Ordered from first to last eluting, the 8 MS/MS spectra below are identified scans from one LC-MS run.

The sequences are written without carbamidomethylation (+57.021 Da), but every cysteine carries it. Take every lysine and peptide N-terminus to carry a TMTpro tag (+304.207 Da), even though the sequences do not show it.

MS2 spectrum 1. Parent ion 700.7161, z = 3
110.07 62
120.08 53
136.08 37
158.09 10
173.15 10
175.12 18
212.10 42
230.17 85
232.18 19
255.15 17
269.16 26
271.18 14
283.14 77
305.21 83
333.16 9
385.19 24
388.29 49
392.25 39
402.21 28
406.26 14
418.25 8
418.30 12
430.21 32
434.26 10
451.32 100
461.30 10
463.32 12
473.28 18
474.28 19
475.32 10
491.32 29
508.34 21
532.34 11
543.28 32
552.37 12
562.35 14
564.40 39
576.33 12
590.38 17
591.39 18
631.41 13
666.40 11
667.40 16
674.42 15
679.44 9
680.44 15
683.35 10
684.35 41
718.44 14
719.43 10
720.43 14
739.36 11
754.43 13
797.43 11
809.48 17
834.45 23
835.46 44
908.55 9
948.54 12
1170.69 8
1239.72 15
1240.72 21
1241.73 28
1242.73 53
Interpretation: NLVSHDDFISDTK picked at isotope +1
Certainty: near certain, 99%
Modified residues: only the fixed ones; Intensity explained: 26%; Measured neutral mass: 2099.126 Da (M+1 peak)
Explained peaks:
110.07 62 H immonium
120.08 53 F immonium
136.08 37 unassigned
158.09 10 unassigned
173.15 10 unassigned
175.12 18 unassigned
212.10 42 unassigned
230.17 85 unassigned
232.18 19 unassigned
255.15 17 unassigned
269.16 26 unassigned
271.18 14 unassigned
283.14 77 unassigned
305.21 83 tag ion
333.16 9 unassigned
385.19 24 unassigned
388.29 49 unassigned
392.25 39 unassigned
402.21 28 unassigned
406.26 14 unassigned
418.25 8 unassigned
418.30 12 unassigned
430.21 32 unassigned
434.26 10 y_5^2
451.32 100 y_1
461.30 10 unassigned
463.32 12 unassigned
473.28 18 unassigned
474.28 19 unassigned
475.32 10 unassigned
491.32 29 unassigned
508.34 21 unassigned
532.34 11 b_2
543.28 32 b_7^2
552.37 12 y_2
562.35 14 unassigned
564.40 39 unassigned
576.33 12 unassigned
590.38 17 unassigned
591.39 18 unassigned
631.41 13 b_3
666.40 11 unassigned
667.40 16 y_3
674.42 15 unassigned
679.44 9 unassigned
680.44 15 unassigned
683.35 10 unassigned
684.35 41 unassigned
718.44 14 b_4
719.43 10 unassigned
720.43 14 unassigned
739.36 11 unassigned
754.43 13 y_4
797.43 11 unassigned
809.48 17 unassigned
834.45 23 unassigned
835.46 44 unassigned
908.55 9 unassigned
948.54 12 unassigned
1170.69 8 unassigned
1239.72 15 unassigned
1240.72 21 unassigned
1241.73 28 unassigned
1242.73 53 unassigned

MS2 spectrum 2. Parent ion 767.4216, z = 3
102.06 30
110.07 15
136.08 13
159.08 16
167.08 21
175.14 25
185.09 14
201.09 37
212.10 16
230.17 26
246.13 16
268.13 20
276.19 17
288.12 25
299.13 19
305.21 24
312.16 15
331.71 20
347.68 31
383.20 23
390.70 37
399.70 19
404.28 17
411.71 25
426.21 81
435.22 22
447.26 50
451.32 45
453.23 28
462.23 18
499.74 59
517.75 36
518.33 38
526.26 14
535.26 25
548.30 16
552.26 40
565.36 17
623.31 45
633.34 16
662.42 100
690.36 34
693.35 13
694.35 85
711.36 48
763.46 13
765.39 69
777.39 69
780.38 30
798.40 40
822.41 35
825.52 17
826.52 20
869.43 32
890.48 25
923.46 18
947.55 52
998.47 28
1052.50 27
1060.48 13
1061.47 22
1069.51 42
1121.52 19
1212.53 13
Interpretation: GEGYSAEAVALPSTPNK picked at isotope +1
Certainty: near certain, 99%
Modified residues: only the fixed ones; Intensity explained: 35%; Measured neutral mass: 2299.243 Da (M+1 peak)
Explained peaks:
102.06 30 E immonium
110.07 15 unassigned
136.08 13 Y immonium
159.08 16 unassigned
167.08 21 unassigned
175.14 25 unassigned
185.09 14 unassigned
201.09 37 unassigned
212.10 16 unassigned
230.17 26 unassigned
246.13 16 unassigned
268.13 20 unassigned
276.19 17 unassigned
288.12 25 internal SAE
299.13 19 unassigned
305.21 24 tag ion
312.16 15 unassigned
331.71 20 y_3^2
347.68 31 unassigned
383.20 23 unassigned
390.70 37 unassigned
399.70 19 unassigned
404.28 17 unassigned
411.71 25 unassigned
426.21 81 unassigned
435.22 22 unassigned
447.26 50 unassigned
451.32 45 y_1
453.23 28 unassigned
462.23 18 unassigned
499.74 59 unassigned
517.75 36 unassigned
518.33 38 unassigned
526.26 14 unassigned
535.26 25 unassigned
548.30 16 b_3
552.26 40 unassigned
565.36 17 y_2
623.31 45 unassigned
633.34 16 unassigned
662.42 100 y_3
690.36 34 unassigned
693.35 13 b_4-18
694.35 85 b_4-18 M+1
711.36 48 b_4
763.46 13 y_4
765.39 69 unassigned
777.39 69 unassigned
780.38 30 b_5-18
798.40 40 b_5
822.41 35 unassigned
825.52 17 unassigned
826.52 20 unassigned
869.43 32 b_6
890.48 25 unassigned
923.46 18 unassigned
947.55 52 y_6
998.47 28 b_7
1052.50 27 unassigned
1060.48 13 unassigned
1061.47 22 unassigned
1069.51 42 b_8
1121.52 19 unassigned
1212.53 13 unassigned

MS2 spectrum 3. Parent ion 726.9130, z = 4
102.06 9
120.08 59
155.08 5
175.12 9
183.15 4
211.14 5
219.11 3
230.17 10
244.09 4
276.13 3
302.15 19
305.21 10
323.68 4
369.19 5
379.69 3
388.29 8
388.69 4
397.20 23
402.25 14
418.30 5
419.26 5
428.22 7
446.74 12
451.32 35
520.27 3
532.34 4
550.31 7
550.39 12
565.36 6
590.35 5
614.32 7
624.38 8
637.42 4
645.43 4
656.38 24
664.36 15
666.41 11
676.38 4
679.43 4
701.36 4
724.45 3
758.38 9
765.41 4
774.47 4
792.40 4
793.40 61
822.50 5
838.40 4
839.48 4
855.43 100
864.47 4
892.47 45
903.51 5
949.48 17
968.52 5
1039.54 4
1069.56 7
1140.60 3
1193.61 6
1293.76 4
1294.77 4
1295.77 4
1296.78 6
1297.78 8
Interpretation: DLGM[+15.9949]AAKPLVSEEVDSSVK picked at isotope +1
Certainty: very likely, 90%
Modified residues: oxidation on M4; Intensity explained: 15%; Measured neutral mass: 2903.623 Da (M+1 peak)
Explained peaks:
102.06 9 E immonium
120.08 59 unassigned
155.08 5 unassigned
175.12 9 unassigned
183.15 4 unassigned
211.14 5 unassigned
219.11 3 unassigned
230.17 10 unassigned
244.09 4 unassigned
276.13 3 unassigned
302.15 19 unassigned
305.21 10 tag ion
323.68 4 unassigned
369.19 5 unassigned
379.69 3 unassigned
388.29 8 unassigned
388.69 4 unassigned
397.20 23 unassigned
402.25 14 unassigned
418.30 5 unassigned
419.26 5 unassigned
428.22 7 unassigned
446.74 12 unassigned
451.32 35 y_1
520.27 3 unassigned
532.34 4 unassigned
550.31 7 unassigned
550.39 12 y_2
565.36 6 unassigned
590.35 5 b_3
614.32 7 unassigned
624.38 8 unassigned
637.42 4 y_3
645.43 4 unassigned
656.38 24 b_7^2
664.36 15 unassigned
666.41 11 unassigned
676.38 4 unassigned
679.43 4 unassigned
701.36 4 unassigned
724.45 3 y_4
758.38 9 unassigned
765.41 4 unassigned
774.47 4 unassigned
792.40 4 unassigned
793.40 61 unassigned
822.50 5 unassigned
838.40 4 unassigned
839.48 4 y_5
855.43 100 unassigned
864.47 4 unassigned
892.47 45 unassigned
903.51 5 unassigned
949.48 17 unassigned
968.52 5 unassigned
1039.54 4 unassigned
1069.56 7 unassigned
1140.60 3 unassigned
1193.61 6 unassigned
1293.76 4 unassigned
1294.77 4 unassigned
1295.77 4 unassigned
1296.78 6 unassigned
1297.78 8 unassigned

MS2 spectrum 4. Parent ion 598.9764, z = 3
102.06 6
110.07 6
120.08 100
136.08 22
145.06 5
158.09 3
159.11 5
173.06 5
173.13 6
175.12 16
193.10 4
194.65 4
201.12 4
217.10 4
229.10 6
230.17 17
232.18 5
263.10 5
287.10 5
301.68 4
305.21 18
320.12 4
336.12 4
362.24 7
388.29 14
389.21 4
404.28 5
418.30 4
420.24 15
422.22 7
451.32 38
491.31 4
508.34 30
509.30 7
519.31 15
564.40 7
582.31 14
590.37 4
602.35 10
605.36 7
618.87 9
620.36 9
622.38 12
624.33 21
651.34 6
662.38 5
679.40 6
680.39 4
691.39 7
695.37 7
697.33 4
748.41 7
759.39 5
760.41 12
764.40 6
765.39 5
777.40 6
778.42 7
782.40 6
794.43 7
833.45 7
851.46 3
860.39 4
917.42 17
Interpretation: DVTASVGYDYMLR picked at isotope +1
Certainty: near certain, 99%
Modified residues: only the fixed ones; Intensity explained: 29%; Measured neutral mass: 1793.907 Da (M+1 peak)
Explained peaks:
102.06 6 unassigned
110.07 6 unassigned
120.08 100 unassigned
136.08 22 Y immonium
145.06 5 unassigned
158.09 3 y_1-17
159.11 5 unassigned
173.06 5 unassigned
173.13 6 unassigned
175.12 16 y_1
193.10 4 unassigned
194.65 4 unassigned
201.12 4 unassigned
217.10 4 unassigned
229.10 6 unassigned
230.17 17 unassigned
232.18 5 unassigned
263.10 5 unassigned
287.10 5 unassigned
301.68 4 unassigned
305.21 18 tag ion
320.12 4 unassigned
336.12 4 internal GYD
362.24 7 unassigned
388.29 14 unassigned
389.21 4 unassigned
404.28 5 unassigned
418.30 4 unassigned
420.24 15 b_1
422.22 7 unassigned
451.32 38 unassigned
491.31 4 a_2
508.34 30 unassigned
509.30 7 unassigned
519.31 15 b_2
564.40 7 unassigned
582.31 14 y_4
590.37 4 unassigned
602.35 10 b_3-18
605.36 7 unassigned
618.87 9 unassigned
620.36 9 b_3
622.38 12 unassigned
624.33 21 unassigned
651.34 6 unassigned
662.38 5 unassigned
679.40 6 unassigned
680.39 4 unassigned
691.39 7 b_4
695.37 7 unassigned
697.33 4 y_5
748.41 7 unassigned
759.39 5 unassigned
760.41 12 b_5-18
764.40 6 unassigned
765.39 5 unassigned
777.40 6 unassigned
778.42 7 b_5
782.40 6 unassigned
794.43 7 unassigned
833.45 7 unassigned
851.46 3 unassigned
860.39 4 y_6
917.42 17 y_7

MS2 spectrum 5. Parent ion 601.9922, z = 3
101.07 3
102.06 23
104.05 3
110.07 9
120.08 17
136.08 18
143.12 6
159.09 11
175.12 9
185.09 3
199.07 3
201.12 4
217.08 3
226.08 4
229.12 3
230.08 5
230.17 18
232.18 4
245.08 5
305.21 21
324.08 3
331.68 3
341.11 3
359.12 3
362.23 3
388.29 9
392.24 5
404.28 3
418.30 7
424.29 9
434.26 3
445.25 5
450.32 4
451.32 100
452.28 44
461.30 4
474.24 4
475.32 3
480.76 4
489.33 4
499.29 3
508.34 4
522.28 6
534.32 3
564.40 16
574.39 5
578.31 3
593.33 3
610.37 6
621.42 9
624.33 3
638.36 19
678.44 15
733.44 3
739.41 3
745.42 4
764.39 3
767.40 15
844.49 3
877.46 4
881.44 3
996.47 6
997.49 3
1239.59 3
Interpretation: FWENDEGGIK picked at isotope +1
Certainty: near certain, 99%
Modified residues: only the fixed ones; Intensity explained: 63%; Measured neutral mass: 1802.955 Da (M+1 peak)
Explained peaks:
101.07 3 unassigned
102.06 23 E immonium
104.05 3 unassigned
110.07 9 unassigned
120.08 17 F immonium
136.08 18 unassigned
143.12 6 unassigned
159.09 11 W immonium
175.12 9 unassigned
185.09 3 unassigned
199.07 3 unassigned
201.12 4 unassigned
217.08 3 internal DE-28
226.08 4 unassigned
229.12 3 unassigned
230.08 5 internal ND
230.17 18 unassigned
232.18 4 unassigned
245.08 5 internal DE
305.21 21 tag ion
324.08 3 unassigned
331.68 3 unassigned
341.11 3 internal END-18
359.12 3 internal END
362.23 3 unassigned
388.29 9 unassigned
392.24 5 unassigned
404.28 3 unassigned
418.30 7 unassigned
424.29 9 a_1
434.26 3 unassigned
445.25 5 unassigned
450.32 4 unassigned
451.32 100 y_1
452.28 44 b_1
461.30 4 unassigned
474.24 4 unassigned
475.32 3 unassigned
480.76 4 unassigned
489.33 4 unassigned
499.29 3 unassigned
508.34 4 unassigned
522.28 6 unassigned
534.32 3 unassigned
564.40 16 y_2
574.39 5 unassigned
578.31 3 unassigned
593.33 3 unassigned
610.37 6 a_2
621.42 9 y_3
624.33 3 unassigned
638.36 19 b_2
678.44 15 y_4
733.44 3 unassigned
739.41 3 a_3
745.42 4 unassigned
764.39 3 unassigned
767.40 15 b_3
844.49 3 unassigned
877.46 4 unassigned
881.44 3 b_4
996.47 6 b_5
997.49 3 unassigned
1239.59 3 unassigned

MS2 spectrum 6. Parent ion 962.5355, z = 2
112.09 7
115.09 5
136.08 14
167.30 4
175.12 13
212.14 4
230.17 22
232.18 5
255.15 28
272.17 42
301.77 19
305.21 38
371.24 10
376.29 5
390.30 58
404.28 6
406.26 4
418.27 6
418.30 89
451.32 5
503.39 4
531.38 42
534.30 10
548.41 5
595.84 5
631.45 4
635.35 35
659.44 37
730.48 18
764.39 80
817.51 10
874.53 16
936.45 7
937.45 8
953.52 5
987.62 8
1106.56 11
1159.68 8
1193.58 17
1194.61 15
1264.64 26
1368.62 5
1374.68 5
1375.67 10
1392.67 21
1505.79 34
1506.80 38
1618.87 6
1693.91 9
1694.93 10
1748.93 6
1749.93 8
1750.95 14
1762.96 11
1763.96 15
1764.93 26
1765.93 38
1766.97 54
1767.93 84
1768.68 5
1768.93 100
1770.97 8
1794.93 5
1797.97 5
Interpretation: ILQASGIGDETYVPR picked at isotope +1
Certainty: near certain, 99%
Modified residues: only the fixed ones; Intensity explained: 49%; Measured neutral mass: 1923.056 Da (M+1 peak)
Explained peaks:
112.09 7 R-17 immonium
115.09 5 unassigned
136.08 14 Y immonium
167.30 4 unassigned
175.12 13 y_1
212.14 4 unassigned
230.17 22 unassigned
232.18 5 unassigned
255.15 28 y_2-17
272.17 42 y_2
301.77 19 unassigned
305.21 38 tag ion
371.24 10 y_3
376.29 5 unassigned
390.30 58 a_1
404.28 6 unassigned
406.26 4 unassigned
418.27 6 unassigned
418.30 89 b_1
451.32 5 unassigned
503.39 4 a_2
531.38 42 b_2
534.30 10 y_4
548.41 5 unassigned
595.84 5 unassigned
631.45 4 a_3
635.35 35 y_5
659.44 37 b_3
730.48 18 b_4
764.39 80 y_6
817.51 10 b_5
874.53 16 b_6
936.45 7 unassigned
937.45 8 unassigned
953.52 5 unassigned
987.62 8 unassigned
1106.56 11 unassigned
1159.68 8 unassigned
1193.58 17 y_11
1194.61 15 unassigned
1264.64 26 unassigned
1368.62 5 unassigned
1374.68 5 unassigned
1375.67 10 unassigned
1392.67 21 y_13
1505.79 34 unassigned
1506.80 38 unassigned
1618.87 6 unassigned
1693.91 9 unassigned
1694.93 10 unassigned
1748.93 6 b_14
1749.93 8 b_14 M+1
1750.95 14 b_14 M+2
1762.96 11 unassigned
1763.96 15 unassigned
1764.93 26 unassigned
1765.93 38 unassigned
1766.97 54 unassigned
1767.93 84 unassigned
1768.68 5 unassigned
1768.93 100 unassigned
1770.97 8 unassigned
1794.93 5 unassigned
1797.97 5 unassigned

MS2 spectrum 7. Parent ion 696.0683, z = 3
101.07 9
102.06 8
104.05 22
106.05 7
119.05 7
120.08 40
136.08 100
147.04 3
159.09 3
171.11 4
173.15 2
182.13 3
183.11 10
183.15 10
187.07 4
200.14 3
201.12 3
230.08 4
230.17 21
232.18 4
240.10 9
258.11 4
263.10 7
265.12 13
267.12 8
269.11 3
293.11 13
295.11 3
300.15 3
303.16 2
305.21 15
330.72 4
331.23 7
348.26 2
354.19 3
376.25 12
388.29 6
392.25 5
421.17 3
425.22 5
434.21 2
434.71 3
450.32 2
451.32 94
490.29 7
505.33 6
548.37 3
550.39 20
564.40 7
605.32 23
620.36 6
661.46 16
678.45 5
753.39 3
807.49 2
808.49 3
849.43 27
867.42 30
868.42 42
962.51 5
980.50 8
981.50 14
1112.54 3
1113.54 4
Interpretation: SIDNDILGEYPIK picked at isotope +1
Certainty: near certain, 99%
Modified residues: only the fixed ones; Intensity explained: 42%; Measured neutral mass: 2085.183 Da (M+1 peak)
Explained peaks:
101.07 9 unassigned
102.06 8 E immonium
104.05 22 unassigned
106.05 7 unassigned
119.05 7 unassigned
120.08 40 unassigned
136.08 100 Y immonium
147.04 3 unassigned
159.09 3 unassigned
171.11 4 unassigned
173.15 2 unassigned
182.13 3 unassigned
183.11 10 unassigned
183.15 10 unassigned
187.07 4 unassigned
200.14 3 unassigned
201.12 3 unassigned
230.08 4 unassigned
230.17 21 unassigned
232.18 4 unassigned
240.10 9 unassigned
258.11 4 unassigned
263.10 7 unassigned
265.12 13 unassigned
267.12 8 unassigned
269.11 3 unassigned
293.11 13 unassigned
295.11 3 unassigned
300.15 3 internal LGE
303.16 2 unassigned
305.21 15 tag ion
330.72 4 unassigned
331.23 7 y_3^2
348.26 2 unassigned
354.19 3 unassigned
376.25 12 unassigned
388.29 6 unassigned
392.25 5 b_1
421.17 3 unassigned
425.22 5 unassigned
434.21 2 unassigned
434.71 3 unassigned
450.32 2 unassigned
451.32 94 y_1
490.29 7 unassigned
505.33 6 b_2
548.37 3 unassigned
550.39 20 unassigned
564.40 7 y_2
605.32 23 unassigned
620.36 6 b_3
661.46 16 y_3
678.45 5 unassigned
753.39 3 unassigned
807.49 2 y_4-17
808.49 3 y_4-17 M+1
849.43 27 b_5
867.42 30 unassigned
868.42 42 unassigned
962.51 5 b_6
980.50 8 unassigned
981.50 14 unassigned
1112.54 3 unassigned
1113.54 4 unassigned

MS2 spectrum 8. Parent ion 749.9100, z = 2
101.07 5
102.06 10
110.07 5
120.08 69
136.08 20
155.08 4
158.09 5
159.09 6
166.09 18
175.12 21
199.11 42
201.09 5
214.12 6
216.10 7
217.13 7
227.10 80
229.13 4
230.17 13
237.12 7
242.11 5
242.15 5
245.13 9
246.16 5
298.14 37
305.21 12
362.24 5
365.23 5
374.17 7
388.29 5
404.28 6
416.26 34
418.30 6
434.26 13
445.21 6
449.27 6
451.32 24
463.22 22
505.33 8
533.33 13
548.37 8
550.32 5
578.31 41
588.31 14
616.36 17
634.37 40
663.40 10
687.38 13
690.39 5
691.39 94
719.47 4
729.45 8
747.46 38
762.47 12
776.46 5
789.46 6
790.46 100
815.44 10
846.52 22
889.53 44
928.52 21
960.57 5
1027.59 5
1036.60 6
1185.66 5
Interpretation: GSELVVFPEAF
Certainty: near certain, 99%
Modified residues: only the fixed ones; Precursor mass error: +1.0 ppm; Intensity explained: 46%; Measured neutral mass: 1497.805 Da; Termini: one end was not made by the enzyme
Explained peaks:
101.07 5 unassigned
102.06 10 E immonium
110.07 5 unassigned
120.08 69 F immonium
136.08 20 unassigned
155.08 4 unassigned
158.09 5 unassigned
159.09 6 unassigned
166.09 18 y_1
175.12 21 unassigned
199.11 42 unassigned
201.09 5 unassigned
214.12 6 unassigned
216.10 7 unassigned
217.13 7 unassigned
227.10 80 unassigned
229.13 4 unassigned
230.17 13 unassigned
237.12 7 y_2
242.11 5 unassigned
242.15 5 unassigned
245.13 9 unassigned
246.16 5 unassigned
298.14 37 internal PEA
305.21 12 tag ion
362.24 5 b_1
365.23 5 unassigned
374.17 7 internal FPE
388.29 5 unassigned
404.28 6 unassigned
416.26 34 unassigned
418.30 6 unassigned
434.26 13 unassigned
445.21 6 y_4-18
449.27 6 b_2
451.32 24 unassigned
463.22 22 y_4
505.33 8 unassigned
533.33 13 unassigned
548.37 8 unassigned
550.32 5 a_3
578.31 41 b_3
588.31 14 unassigned
616.36 17 unassigned
634.37 40 unassigned
663.40 10 a_4
687.38 13 unassigned
690.39 5 unassigned
691.39 94 b_4
719.47 4 unassigned
729.45 8 unassigned
747.46 38 unassigned
762.47 12 a_5
776.46 5 unassigned
789.46 6 unassigned
790.46 100 b_5
815.44 10 unassigned
846.52 22 unassigned
889.53 44 b_6
928.52 21 unassigned
960.57 5 unassigned
1027.59 5 unassigned
1036.60 6 b_7
1185.66 5 unassigned

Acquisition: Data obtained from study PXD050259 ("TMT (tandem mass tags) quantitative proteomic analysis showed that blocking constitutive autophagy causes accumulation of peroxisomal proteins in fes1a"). The sample was sourced from Arabidopsis thaliana. Experimental condition: material: seedlings; medium: MS solid medium. The proteins had been digested by trypsin. Spectra from Q Exactive HF, fragmentation method HCD.